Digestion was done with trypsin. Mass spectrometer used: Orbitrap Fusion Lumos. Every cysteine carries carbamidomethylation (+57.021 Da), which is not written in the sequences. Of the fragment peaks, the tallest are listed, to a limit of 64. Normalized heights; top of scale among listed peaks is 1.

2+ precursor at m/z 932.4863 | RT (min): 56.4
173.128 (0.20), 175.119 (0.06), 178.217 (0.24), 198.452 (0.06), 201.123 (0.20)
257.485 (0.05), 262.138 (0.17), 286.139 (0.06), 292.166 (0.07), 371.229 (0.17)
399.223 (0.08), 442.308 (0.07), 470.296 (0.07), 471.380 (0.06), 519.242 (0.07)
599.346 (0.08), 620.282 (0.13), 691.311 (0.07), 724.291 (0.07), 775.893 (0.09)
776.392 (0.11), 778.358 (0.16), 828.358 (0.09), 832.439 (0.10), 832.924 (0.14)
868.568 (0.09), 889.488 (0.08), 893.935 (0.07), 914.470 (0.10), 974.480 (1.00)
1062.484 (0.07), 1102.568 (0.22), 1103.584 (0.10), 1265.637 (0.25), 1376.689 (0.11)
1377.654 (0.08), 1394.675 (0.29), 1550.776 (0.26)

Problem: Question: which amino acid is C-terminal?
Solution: That is lysine (K).

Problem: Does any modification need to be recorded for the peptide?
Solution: No modification to report.

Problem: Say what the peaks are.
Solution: 262.14 -> y2+ +DK | 519.24 -> y5+ +GAE | 620.28 -> y6+ +T | 778.36 -> y8+ +SA | 974.48 -> y10+ +PV | 1102.57 -> y11+ +K | 1265.64 -> y12+ +Y | 1394.68 -> y13+ +E | 1550.78 -> y15+ +GV | 775.89 -> y15++ | 832.44 -> y16++ +I | 201.12 -> b2+ +SL | 371.23 -> b4+ +IG | 470.30 -> b5+ +V | 599.35 -> b6+ +E | 1376.69 -> y13-H2O+ | 1377.65 -> y13-NH3+ | 173.13 -> a2+ | 286.14 -> int GVE | 292.17 -> int YK | 399.22 -> int IGVE | 776.39 -> y15++ isotope

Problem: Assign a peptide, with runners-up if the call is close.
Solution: SLIGVEYKPVSATGAEDK
Probability: 0.99

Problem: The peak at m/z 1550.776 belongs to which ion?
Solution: m/z 1550.776 is assigned as y15+, that is, the last 15 residues (GVEYKPVSATGAEDK), charge 1+.